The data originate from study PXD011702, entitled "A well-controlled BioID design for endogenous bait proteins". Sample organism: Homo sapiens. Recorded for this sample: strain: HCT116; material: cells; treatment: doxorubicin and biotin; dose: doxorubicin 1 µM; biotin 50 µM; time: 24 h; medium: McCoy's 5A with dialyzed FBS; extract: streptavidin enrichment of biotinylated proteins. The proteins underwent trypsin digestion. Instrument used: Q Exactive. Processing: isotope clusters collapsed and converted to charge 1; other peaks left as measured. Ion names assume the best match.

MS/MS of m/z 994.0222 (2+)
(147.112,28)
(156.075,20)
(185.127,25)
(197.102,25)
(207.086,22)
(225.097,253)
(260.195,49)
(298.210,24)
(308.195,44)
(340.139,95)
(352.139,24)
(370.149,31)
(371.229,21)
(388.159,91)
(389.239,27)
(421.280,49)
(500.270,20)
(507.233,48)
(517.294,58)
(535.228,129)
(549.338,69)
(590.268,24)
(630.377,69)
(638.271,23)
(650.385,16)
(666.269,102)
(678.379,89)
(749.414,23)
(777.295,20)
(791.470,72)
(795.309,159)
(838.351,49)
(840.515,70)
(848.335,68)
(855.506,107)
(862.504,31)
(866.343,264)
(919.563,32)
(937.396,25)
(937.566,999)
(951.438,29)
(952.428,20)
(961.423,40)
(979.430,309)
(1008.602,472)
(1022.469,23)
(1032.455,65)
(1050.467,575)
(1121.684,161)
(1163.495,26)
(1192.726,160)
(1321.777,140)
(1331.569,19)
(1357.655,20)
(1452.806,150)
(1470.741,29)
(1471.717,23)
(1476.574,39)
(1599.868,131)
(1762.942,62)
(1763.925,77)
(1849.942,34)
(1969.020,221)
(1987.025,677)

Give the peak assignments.
147.112 is y1+ | 260.195 is y2+ | 389.239 is y3+ | 517.294 is y4+ | 630.377 is y5+ | 840.515 is y7+ | 937.566 is y8+ | 1008.602 is y9+ | 1121.684 is y10+ | 1192.726 is y11+ | 1321.777 is y12+ | 1452.806 is y13+ | 1599.868 is y14+ | 1762.942 is y15+ | 225.097 is b2+ | 388.159 is b3+ | 535.228 is b4+ | 666.269 is b5+ | 795.309 is b6+ | 866.343 is b7+ | 979.430 is b8+ | 1050.467 is b9+ | 1357.655 is b12+ | 1470.741 is b13+ | 371.229 is y3-H2O+ | 500.270 is y4-NH3+ | 919.563 is y8-H2O+ | 207.086 is b2-H2O+ | 370.149 is b3-H2O+ | 777.295 is b6-H2O+ | 848.335 is b7-H2O+ | 961.423 is b8-H2O+ | 1032.455 is b9-H2O+ | 197.102 is a2+ | 507.233 is a4+ | 638.271 is a5+ | 838.351 is a7+ | 951.438 is a8+ | 1022.469 is a9+ | 1987.025 is prec+ | 185.127 is int AI | 308.195 is int PPL | 421.280 is int PPLL | 549.338 is int PPLLQ | 678.379 is int PPLLQE

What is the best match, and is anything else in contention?
HSYFMEAIAPPLLQELK (99%)

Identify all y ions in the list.
y1, y2, y3, y4, y5, y7, y8, y9, y10, y11, y12, y13, y14 and y15.

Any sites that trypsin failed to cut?
Count: 0.

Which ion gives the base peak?
m/z 937.566 represents y8+, namely the last 8 residues (PPLLQELK), charge 1+.

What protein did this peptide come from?
Fatty acid synthase (FASN, P49327), residues 683 to 699.